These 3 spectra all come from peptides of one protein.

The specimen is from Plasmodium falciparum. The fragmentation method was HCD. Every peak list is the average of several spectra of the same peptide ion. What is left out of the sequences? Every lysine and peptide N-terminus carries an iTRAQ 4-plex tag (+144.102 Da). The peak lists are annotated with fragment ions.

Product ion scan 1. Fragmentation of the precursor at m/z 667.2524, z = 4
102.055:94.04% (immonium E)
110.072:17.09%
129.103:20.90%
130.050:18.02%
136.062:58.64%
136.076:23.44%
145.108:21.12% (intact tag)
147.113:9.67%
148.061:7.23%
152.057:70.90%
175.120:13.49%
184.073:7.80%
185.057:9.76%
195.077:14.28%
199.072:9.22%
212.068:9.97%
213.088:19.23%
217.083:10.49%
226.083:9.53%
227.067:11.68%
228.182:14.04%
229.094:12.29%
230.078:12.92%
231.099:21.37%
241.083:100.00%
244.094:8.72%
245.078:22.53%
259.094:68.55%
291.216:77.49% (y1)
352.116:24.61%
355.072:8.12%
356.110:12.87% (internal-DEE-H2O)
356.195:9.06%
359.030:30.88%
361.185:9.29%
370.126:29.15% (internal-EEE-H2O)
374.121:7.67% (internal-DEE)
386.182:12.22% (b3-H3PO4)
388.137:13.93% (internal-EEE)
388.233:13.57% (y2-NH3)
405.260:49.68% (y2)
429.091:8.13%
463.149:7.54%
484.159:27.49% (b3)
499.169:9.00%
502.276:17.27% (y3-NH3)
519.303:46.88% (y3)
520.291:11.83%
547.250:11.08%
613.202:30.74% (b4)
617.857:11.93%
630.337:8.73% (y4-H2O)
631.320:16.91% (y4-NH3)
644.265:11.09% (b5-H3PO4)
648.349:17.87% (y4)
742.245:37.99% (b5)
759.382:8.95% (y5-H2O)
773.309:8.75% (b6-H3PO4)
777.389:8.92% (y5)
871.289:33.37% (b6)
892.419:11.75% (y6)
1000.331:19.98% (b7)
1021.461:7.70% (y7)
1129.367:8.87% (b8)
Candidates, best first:
1. S[Phospho]GDEEEEEEEEEEDEENNK [secure]

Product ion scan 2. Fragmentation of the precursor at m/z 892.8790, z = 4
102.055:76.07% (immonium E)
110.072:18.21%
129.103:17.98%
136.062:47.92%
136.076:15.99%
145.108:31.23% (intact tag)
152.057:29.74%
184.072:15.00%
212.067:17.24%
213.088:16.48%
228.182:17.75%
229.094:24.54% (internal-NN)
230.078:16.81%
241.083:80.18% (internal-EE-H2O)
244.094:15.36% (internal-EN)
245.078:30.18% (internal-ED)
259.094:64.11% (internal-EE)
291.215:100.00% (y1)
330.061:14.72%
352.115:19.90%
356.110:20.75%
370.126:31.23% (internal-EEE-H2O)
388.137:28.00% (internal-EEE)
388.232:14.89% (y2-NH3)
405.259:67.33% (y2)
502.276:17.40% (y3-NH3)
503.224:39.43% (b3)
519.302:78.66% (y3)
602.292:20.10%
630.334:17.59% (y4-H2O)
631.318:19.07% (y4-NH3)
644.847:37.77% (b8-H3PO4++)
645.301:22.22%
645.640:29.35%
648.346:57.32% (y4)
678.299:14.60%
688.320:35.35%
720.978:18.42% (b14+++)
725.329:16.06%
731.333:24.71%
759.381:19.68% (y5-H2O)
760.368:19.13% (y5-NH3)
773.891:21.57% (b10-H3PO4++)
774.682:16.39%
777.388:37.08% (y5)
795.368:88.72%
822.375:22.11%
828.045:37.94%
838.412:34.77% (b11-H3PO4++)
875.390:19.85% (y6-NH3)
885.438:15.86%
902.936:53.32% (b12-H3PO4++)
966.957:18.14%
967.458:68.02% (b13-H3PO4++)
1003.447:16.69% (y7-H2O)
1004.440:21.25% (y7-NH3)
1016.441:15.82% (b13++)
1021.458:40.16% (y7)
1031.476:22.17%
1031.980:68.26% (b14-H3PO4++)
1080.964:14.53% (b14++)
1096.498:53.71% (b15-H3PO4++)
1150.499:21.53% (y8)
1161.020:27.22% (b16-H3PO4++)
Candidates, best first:
1. NEDKKS[Phospho]GDEEEEEEEEEEDEENNK [secure]

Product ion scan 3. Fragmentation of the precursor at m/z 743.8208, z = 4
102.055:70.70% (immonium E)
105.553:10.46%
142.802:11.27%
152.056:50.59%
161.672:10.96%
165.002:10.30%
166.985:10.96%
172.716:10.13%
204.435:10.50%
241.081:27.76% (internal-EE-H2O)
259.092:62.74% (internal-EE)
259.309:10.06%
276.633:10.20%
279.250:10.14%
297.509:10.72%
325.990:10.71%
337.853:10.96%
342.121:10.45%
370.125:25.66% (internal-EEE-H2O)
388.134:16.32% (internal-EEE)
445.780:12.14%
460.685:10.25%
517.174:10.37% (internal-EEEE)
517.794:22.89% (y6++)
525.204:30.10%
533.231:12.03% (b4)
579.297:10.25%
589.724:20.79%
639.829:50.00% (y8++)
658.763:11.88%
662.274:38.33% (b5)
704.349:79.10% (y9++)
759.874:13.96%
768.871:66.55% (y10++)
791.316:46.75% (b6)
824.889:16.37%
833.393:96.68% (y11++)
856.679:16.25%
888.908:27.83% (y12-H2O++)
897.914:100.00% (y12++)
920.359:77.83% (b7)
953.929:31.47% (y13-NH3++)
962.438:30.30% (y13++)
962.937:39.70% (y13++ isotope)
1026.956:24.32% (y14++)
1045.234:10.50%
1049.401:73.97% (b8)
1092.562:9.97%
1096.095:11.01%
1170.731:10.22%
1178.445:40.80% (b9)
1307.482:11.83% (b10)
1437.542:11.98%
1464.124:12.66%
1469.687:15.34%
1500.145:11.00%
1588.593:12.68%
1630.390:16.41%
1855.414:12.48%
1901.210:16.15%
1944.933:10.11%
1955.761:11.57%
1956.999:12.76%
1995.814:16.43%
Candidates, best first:
1. SGDEEEEEEEEEEDEENNKNK [secure]

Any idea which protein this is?
DNA/RNA-binding protein ALBA2 (ALBA2, Q8IDN4).

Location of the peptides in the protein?
NEDKKSGDEEEEEEEEEEDEENNK (93-116), SGDEEEEEEEEEEDEENNK (98-116), SGDEEEEEEEEEEDEENNKNK (98-118).

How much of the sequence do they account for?
In residues: 26 of 211, or 12%.